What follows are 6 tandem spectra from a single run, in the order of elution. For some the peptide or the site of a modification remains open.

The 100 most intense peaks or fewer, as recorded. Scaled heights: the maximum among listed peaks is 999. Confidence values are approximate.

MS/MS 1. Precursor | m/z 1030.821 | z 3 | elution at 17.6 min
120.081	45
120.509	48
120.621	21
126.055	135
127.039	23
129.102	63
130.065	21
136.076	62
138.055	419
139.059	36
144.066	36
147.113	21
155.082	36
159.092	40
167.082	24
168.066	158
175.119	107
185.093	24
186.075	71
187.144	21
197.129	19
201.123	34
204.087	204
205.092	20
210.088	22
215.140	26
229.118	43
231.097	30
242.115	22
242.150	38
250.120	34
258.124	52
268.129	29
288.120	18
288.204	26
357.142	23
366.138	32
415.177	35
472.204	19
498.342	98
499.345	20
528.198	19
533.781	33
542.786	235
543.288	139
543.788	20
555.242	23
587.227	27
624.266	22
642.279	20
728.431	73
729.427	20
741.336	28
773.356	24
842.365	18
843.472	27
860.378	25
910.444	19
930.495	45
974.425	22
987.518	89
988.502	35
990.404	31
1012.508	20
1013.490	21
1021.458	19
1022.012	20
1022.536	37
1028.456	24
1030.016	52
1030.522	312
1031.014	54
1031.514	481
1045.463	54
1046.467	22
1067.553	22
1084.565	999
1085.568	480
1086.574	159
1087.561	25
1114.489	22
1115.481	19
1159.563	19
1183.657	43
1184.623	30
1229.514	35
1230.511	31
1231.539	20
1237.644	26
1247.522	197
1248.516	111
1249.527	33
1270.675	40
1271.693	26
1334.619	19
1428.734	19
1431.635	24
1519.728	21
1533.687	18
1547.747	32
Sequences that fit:
1. WALGTEDSNASDPSTEGTSVPGSDTEPLIR as its M+1 isotope, very likely
Elemental formula: C129H201N35O53; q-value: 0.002; Measured neutral mass: 3089.441 Da (M+1 peak)
Peak annotations: 155.08 PG internal, 159.09 imm(W), 167.08 PS-H2O internal, 175.12 y1, 185.09 PS internal, 197.13 VP internal, 231.10 TE internal, 242.12 PGS internal, 242.15 ALG internal, 258.12 b2, 288.12 GTE internal, 288.20 y2, 357.14 PGSD internal, 472.20 PSTEG internal, 498.34 y4, 499.35 y4 isotope, 533.78 y10-H2O++, 542.79 y10++, 543.29 y10++ isotope, 543.79 y10++ 2nd isotope, 728.43 y6, 773.36 b7, 842.37 b8-H2O, 843.47 y7, 860.38 b8, 930.50 y8, 974.43 b9, 987.52 y9, 1045.46 b10, 1046.47 b10 isotope, 1067.55 y10-NH3, 1084.57 y10, 1085.57 y10 isotope, 1086.57 y10 2nd isotope, 1114.49 b11-H2O, 1229.51 b12-H2O, 1230.51 b12-H2O isotope, 1247.52 b12, 1248.52 b12 isotope, 1249.53 b12 2nd isotope, 1270.68 y12, 1428.73 y14

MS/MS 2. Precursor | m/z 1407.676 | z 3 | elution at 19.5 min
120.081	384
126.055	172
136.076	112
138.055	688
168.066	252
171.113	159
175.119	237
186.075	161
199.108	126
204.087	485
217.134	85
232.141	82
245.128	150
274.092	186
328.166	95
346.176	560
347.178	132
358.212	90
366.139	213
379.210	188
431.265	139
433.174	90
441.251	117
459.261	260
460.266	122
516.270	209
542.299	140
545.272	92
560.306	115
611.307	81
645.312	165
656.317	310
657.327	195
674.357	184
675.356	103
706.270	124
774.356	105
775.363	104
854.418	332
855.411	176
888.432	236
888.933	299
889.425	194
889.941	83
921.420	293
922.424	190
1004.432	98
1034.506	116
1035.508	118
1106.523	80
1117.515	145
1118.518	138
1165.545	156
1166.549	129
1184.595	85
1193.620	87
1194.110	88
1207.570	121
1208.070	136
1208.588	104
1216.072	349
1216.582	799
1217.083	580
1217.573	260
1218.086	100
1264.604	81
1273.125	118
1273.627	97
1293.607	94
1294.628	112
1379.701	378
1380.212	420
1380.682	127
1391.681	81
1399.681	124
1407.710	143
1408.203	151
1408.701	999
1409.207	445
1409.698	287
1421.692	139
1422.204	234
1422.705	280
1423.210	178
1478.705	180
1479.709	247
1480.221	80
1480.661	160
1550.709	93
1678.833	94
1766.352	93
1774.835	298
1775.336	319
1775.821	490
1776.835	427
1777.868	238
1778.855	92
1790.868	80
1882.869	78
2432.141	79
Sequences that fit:
1. TPFITNPGYDTGN[+0.9840]GIQLPGTSGQQPSLGQQMIFEEHGFR, very likely
Elemental formula: C186H278N50O61S; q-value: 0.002; Measured neutral mass: 4220.006 Da
Peak annotations: 120.08 imm(F), 136.08 imm(Y), 171.11 a2, 175.12 y1, 199.11 b2, 328.17 b3-H2O, 346.18 b3, 347.18 b3 isotope, 358.21 PFI internal, 379.21 y3, 431.27 a4, 433.17 PGYD internal, 441.25 b4-H2O, 459.26 b4, 460.27 b4 isotope, 516.27 y4, 542.30 b5-H2O, 560.31 b5, 645.31 y5, 674.36 b6, 675.36 b6 isotope, 774.36 y6, 775.36 y6 isotope, 888.43 y15++, 888.93 y15++ isotope, 921.42 y7, 922.42 y7 isotope, 1034.51 y8, 1035.51 y8 isotope, 1106.52 b10, 1165.55 y9, 1166.55 y9 isotope, 1207.57 b11, 1216.07 y22++, 1216.58 y22++ isotope, 1217.08 y22++ 2nd isotope, 1264.60 b12, 1293.61 y10, 1421.69 y26++, 1422.20 y26++ isotope, 1422.71 y26++ 2nd isotope, 1423.21 y26++ 3rd isotope, 1478.71 y12, 1479.71 y12 isotope, 1790.87 b17

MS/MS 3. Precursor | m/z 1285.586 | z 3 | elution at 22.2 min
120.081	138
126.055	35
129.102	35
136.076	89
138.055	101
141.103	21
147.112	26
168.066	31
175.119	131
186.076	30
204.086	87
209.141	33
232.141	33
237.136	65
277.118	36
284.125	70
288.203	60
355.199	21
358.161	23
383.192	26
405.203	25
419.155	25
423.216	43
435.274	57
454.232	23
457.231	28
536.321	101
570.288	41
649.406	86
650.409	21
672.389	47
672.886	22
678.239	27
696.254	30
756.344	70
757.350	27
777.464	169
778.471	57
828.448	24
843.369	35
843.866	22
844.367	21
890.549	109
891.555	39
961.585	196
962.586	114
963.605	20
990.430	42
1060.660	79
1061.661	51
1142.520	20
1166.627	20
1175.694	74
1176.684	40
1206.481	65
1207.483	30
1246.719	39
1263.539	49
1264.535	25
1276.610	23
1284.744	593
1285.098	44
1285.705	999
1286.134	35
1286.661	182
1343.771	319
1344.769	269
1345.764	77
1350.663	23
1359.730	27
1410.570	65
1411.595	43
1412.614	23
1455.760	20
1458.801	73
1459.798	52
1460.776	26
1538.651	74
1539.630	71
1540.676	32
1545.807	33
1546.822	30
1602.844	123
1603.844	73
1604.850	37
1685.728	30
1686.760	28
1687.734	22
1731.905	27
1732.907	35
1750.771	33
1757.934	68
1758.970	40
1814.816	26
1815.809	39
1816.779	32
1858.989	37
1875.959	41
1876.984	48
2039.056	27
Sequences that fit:
1. HVWFGESM[+15.9949]TDGFQFEYGSEGSDPADVAIQLTFLR as its M+2 isotope, likely
2. HVWFGESM[+15.9949]TDGFQ[+0.9840]FEYGSEGSDPADVAIQLTFLR as its M+1 isotope, long shot
Measured neutral mass: 3853.736 Da (M+2 peak)
Peak annotations for the first candidate: 120.08 imm(F), 136.08 imm(Y), 175.12 y1, 209.14 a2, 237.14 b2, 277.12 FE internal, 284.13 DPA internal, 288.20 y2, 383.19 PADV internal, 405.20 b3-H2O, 423.22 b3, 435.27 y3, 454.23 PADVA internal, 536.32 y4, 570.29 b4, 649.41 y5, 650.41 y5 isotope, 672.39 y12++, 672.89 y12++ isotope, 756.34 b6, 757.35 b6 isotope, 777.46 y6, 778.47 y6 isotope, 843.37 b7, 844.37 b7 isotope, 890.55 y7, 891.56 y7 isotope, 961.59 y8, 962.59 y8 isotope, 990.43 b8, 1060.66 y9, 1061.66 y9 isotope, 1175.69 y10, 1206.48 b10, 1207.48 b10 isotope, 1246.72 y11, 1343.77 y12, 1344.77 y12 isotope, 1345.76 y12 2nd isotope, 1410.57 b12, 1458.80 y13, 1459.80 y13 isotope, 1538.65 b13, 1540.68 y28-NH3++, 1545.81 y14, 1546.82 y14 isotope, 1602.84 y15, 1603.84 y15 isotope, 1604.85 y15 2nd isotope, 1685.73 b14, 1731.91 y16, 1732.91 y16 isotope, 1875.96 y18

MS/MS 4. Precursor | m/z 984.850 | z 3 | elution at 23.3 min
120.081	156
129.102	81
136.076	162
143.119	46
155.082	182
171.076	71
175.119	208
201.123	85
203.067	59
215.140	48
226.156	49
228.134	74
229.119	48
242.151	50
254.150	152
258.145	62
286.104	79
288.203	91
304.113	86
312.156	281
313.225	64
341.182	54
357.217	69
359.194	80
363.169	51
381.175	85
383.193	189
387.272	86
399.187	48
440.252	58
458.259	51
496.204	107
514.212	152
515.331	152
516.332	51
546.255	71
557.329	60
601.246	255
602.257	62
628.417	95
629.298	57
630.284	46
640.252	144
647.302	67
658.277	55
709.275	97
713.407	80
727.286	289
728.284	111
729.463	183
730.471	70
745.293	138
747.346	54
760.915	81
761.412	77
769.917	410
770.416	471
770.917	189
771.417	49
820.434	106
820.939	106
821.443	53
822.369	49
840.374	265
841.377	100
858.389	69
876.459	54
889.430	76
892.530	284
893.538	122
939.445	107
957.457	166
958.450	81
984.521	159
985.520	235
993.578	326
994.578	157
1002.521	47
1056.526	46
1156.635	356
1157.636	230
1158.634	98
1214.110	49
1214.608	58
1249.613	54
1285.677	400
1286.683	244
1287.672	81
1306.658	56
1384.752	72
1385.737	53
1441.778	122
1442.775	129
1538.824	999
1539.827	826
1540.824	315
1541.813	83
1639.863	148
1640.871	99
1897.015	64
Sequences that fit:
1. EVTS[-18.0106]DSGSIVVSGLTPGVEYTYTIQVLR, toss-up
2. EVT[-18.0106]SDSGSIVVSGLTPGVEYTYTIQVLR, long shot
3. EVTSD[-18.0106]SGSIVVSGLTPGVEYTYTIQVLR, long shot
Measured neutral mass: 2951.528 Da
Peak annotations for the first candidate: 136.08 imm(Y), 155.08 PG internal, 171.08 TS[-18.0106] internal, 175.12 y1, 201.12 a2, 203.07 DS internal, 215.14 LT internal, 228.13 QV internal, 229.12 b2, 242.15 IQ internal, 254.15 PGV internal, 258.15 GSI internal, 286.10 TS[-18.0106]D internal, 288.20 y2, 312.16 b3-H2O, 357.22 GSIV internal, 359.19 SGLT internal, 381.18 b4-H2O, 383.19 PGVE internal, 387.27 y3, 399.19 b4, 496.20 b5-H2O, 514.21 b5, 515.33 y4, 516.33 y4 isotope, 546.26 PGVEY internal, 601.25 b6, 628.42 y5, 640.25 b7-H2O, 647.30 PGVEYT internal, 658.28 b7, 727.29 b8-H2O, 728.28 b8-H2O isotope, 729.46 y6, 730.47 y6 isotope, 745.29 b8, 760.92 y13-H2O++, 761.41 y13-H2O++ isotope, 769.92 y13++, 770.42 y13++ isotope, 770.92 y13++ 2nd isotope, 771.42 y13++ 3rd isotope, 820.43 y14++, 820.94 y14++ isotope, 821.44 y14++ 2nd isotope, 840.37 b9-H2O, 841.38 b9-H2O isotope, 858.39 b9, 892.53 y7, 893.54 y7 isotope, 939.45 b10-H2O, 957.46 b10, 993.58 y8, 994.58 y8 isotope, 1056.53 b11, 1156.64 y9, 1157.64 y9 isotope, 1158.63 y9 2nd isotope, 1285.68 y10, 1286.68 y10 isotope, 1384.75 y11, 1441.78 y12, 1442.78 y12 isotope, 1538.82 y13, 1539.83 y13 isotope, 1540.82 y13 2nd isotope, 1639.86 y14, 1640.87 y14 isotope, 1897.02 y17

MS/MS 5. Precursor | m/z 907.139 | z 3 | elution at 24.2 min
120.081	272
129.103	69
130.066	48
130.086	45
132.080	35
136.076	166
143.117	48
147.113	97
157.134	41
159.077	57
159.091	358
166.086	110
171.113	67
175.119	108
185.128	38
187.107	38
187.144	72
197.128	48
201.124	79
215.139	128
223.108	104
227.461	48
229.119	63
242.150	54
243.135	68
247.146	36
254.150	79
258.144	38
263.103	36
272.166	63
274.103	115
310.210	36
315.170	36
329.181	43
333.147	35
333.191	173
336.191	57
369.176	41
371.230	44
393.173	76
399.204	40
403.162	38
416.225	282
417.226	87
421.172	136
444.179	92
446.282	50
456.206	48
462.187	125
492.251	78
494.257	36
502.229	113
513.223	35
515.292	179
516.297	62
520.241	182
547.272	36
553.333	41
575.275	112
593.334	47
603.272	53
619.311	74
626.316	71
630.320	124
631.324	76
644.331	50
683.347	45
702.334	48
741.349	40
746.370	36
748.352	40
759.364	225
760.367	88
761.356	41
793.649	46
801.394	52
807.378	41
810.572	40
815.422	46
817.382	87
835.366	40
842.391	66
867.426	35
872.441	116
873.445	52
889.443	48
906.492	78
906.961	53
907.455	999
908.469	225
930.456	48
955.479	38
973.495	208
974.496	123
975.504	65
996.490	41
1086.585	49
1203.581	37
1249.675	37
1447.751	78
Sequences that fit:
1. VGLTTVLNSGFLDEWLTLEDVPSGR as its M+1 isotope, very likely
2. VGLTTVLN[+0.9840]SGFLDEWLTLEDVPSGR, long shot
Elemental formula: C122H192N30O40; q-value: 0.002; Measured neutral mass: 2718.395 Da (M+1 peak)
Peak annotations for the first candidate: 120.08 imm(F), 129.10 a2, 159.09 imm(W), 175.12 y1, 371.23 b4, 399.20 y4-NH3, 416.23 y4, 417.23 y4 isotope, 515.29 y5, 516.30 y5 isotope, 553.33 b6-H2O, 630.32 y6, 631.32 y6 isotope, 741.35 y7-H2O, 759.36 y7, 760.37 y7 isotope, 872.44 y8, 873.45 y8 isotope, 955.48 y9-H2O, 973.50 y9, 974.50 y9 isotope, 975.50 y9 2nd isotope, 1086.59 y10

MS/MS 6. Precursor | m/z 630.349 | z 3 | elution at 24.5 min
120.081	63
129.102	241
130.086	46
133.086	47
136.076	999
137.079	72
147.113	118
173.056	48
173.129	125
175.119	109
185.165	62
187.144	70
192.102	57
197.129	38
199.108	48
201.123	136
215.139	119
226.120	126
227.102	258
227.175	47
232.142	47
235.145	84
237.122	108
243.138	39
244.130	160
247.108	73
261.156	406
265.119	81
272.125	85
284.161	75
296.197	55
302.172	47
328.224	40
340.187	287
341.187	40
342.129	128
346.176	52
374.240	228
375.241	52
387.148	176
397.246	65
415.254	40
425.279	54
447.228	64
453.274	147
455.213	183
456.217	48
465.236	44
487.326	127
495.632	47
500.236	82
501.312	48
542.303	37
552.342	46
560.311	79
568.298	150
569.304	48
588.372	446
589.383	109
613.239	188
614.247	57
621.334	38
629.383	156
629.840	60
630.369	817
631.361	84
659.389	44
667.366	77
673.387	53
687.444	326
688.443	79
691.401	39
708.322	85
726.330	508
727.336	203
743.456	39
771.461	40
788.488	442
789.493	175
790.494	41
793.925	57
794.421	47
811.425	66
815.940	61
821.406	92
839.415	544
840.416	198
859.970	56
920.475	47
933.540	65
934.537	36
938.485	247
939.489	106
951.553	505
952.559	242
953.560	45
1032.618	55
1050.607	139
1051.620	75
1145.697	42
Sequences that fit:
1. N[+0.9840]GVDPELLVYTVTLINK, near certain
Elemental formula: C86H141N19O28; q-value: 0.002; Measured neutral mass: 1888.025 Da
Peak annotations: 129.10 y1-H2O, 130.09 y1-NH3, 136.08 imm(Y), 137.08 imm(Y) isotope, 147.11 y1, 173.06 b2, 173.13 TV-CO internal, 187.14 TL-CO internal, 197.13 TL-H2O internal, 199.11 PE-CO internal, 201.12 TV internal, 215.14 TL internal, 227.10 PE internal, 227.18 LL internal, 237.12 YT-CO internal, 244.13 a3, 247.11 YT-H2O internal, 261.16 y2, 265.12 YT internal, 272.13 b3, 284.16 TVT-H2O internal, 302.17 TVT internal, 328.22 TLI internal, 340.19 PEL internal, 341.19 PEL internal isotope, 342.13 DPE internal, 374.24 y3, 375.24 y3 isotope, 387.15 b4, 415.25 TVTL internal, 453.27 PELL internal, 455.21 DPEL internal, 456.22 DPEL internal isotope, 465.24 YTVT internal, 487.33 y4, 552.34 PELLV internal, 588.37 y5, 687.44 y6, 688.44 y6 isotope, 708.32 b7-H2O, 726.33 b7, 727.34 b7 isotope, 771.46 y7-NH3, 788.49 y7, 789.49 y7 isotope, 790.49 y7 2nd isotope, 811.43 a8, 821.41 b8-H2O, 839.42 b8, 840.42 b8 isotope, 920.48 b9-H2O, 933.54 y8-H2O, 934.54 y8-H2O isotope, 938.49 b9, 939.49 b9 isotope, 951.55 y8, 952.56 y8 isotope, 953.56 y8 2nd isotope, 1032.62 y9-H2O, 1145.70 y10-H2O

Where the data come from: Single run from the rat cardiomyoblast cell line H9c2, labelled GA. Experimental condition: strain: H9c2. Protein cleavage by trypsin. Ions fragmented via HCD.